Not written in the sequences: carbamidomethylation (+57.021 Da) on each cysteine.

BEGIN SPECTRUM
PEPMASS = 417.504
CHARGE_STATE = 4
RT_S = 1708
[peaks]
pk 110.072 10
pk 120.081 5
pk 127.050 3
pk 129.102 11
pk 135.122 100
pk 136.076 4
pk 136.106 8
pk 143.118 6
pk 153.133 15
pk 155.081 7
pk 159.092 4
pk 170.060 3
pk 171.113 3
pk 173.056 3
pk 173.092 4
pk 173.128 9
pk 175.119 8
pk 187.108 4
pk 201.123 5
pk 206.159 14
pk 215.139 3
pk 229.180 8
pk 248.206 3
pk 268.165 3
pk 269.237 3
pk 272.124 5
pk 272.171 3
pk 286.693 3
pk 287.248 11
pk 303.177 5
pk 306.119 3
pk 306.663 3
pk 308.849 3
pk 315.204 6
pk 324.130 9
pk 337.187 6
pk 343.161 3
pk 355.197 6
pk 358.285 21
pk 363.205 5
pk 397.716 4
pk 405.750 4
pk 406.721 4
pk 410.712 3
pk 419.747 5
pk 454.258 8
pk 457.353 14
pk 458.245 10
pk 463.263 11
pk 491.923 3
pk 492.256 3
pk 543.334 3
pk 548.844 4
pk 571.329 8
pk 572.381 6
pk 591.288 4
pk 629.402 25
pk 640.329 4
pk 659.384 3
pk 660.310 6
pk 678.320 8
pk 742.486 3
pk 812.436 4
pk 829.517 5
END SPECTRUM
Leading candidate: IK(+6)GEHPGLSIGDVAK(+6)K(+6)
Confidence: secure, 99%
Mods: a heavy SILAC label on K2, a heavy SILAC label on K15 and a heavy SILAC label on K16 | Intensity explained: 66% | Bonds covered: 11 of 15 | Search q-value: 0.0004 | Source protein: High mobility group protein B1 (Hmgb1, P63158) | Residues: 113-128 | Taxon: Mus musculus | Observed mass: 1665.987 Da | Stretches of unproven order: I1-K2, G3-H5, P6-G7
Fragment matches:
110.072 imm(H)
135.122 y1-H2O
136.106 y1-NH3
153.133 y1
229.180 y4++
248.206 b2
268.165 internal PGL
269.237 y2-H2O
272.124 internal GDV
286.693 y5++
287.248 y2
306.119 internal GEH-H2O
315.204 y6++
324.130 internal GEH
343.161 internal GDVA
355.197 internal PGLS
358.285 y3
363.205 b7++
419.747 b8++
454.258 b9-H2O++
457.353 y4
458.245 internal K(+6)GEH
463.263 b9++
543.334 a5
548.844 y11++
571.329 b5
572.381 y5
629.402 y6
742.486 y7
829.517 y8

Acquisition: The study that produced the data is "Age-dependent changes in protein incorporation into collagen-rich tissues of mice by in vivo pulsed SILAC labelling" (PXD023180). Taxonomy: Mus musculus. Sample conditions: treatment: pulsed SILAC heavy lysine diet. Enzymatic digestion was performed using trypsin. The data were collected using HCD fragmentation.